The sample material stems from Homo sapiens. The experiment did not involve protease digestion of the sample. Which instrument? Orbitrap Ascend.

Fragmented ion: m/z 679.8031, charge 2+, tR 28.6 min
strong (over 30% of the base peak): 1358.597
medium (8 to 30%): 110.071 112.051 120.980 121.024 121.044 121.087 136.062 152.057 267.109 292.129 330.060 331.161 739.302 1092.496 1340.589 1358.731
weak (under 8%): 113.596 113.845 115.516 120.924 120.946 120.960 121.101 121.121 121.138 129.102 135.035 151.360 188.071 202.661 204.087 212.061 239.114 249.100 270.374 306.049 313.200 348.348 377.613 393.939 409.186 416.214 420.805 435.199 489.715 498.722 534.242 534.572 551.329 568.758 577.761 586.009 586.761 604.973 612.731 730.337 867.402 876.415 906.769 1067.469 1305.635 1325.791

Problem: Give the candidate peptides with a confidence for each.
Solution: HESEQQKEASW
Reliability: 0.99
Alternatives: none close

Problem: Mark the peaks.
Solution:
110.071  imm H
239.114  a2
249.100  b2-H2O
267.109  b2
292.129  y2
416.214  int. KEAS
489.715  b8-H2O++
498.722  b8++
534.242  b9++
568.758  b10-H2O++
577.761  b10++
739.302  b6
867.402  b7
876.415  y7
1067.469  b9
1092.496  y9
1358.597  prec

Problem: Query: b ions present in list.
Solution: b2, b6, b7, b8, b9 and b10.